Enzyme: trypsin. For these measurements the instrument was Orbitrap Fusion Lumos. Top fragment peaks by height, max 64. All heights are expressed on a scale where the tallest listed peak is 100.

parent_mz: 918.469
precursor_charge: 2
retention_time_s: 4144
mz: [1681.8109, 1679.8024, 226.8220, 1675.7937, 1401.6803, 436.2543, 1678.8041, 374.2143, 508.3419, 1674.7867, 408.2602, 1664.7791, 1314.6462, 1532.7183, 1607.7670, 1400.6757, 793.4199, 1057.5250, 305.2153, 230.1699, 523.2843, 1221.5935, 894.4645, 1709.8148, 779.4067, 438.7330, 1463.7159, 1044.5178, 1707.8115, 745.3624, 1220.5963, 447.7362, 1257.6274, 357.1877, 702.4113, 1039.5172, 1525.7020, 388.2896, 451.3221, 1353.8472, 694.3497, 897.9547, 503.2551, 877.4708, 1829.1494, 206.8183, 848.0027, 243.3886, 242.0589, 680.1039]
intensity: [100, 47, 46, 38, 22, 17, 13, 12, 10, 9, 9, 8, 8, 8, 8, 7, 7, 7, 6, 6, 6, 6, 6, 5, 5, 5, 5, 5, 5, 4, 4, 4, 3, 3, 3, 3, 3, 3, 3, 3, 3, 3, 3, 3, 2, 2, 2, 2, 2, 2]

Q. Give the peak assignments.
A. 374.21 [y3], 503.26 [y4], 779.41 [y6], 1400.68 [y13], 436.25 [b1], 523.28 [b2], 694.35 [b5], 793.42 [b6], 894.46 [b7], 1057.53 [b8], 1220.60 [b9], 357.19 [y3-NH3], 1039.52 [b8-H2O], 408.26 [a1], 305.22 [cleaved tag]

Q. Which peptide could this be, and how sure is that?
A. (tmtpro)-MSGGGVTYYLEQAR, 0.99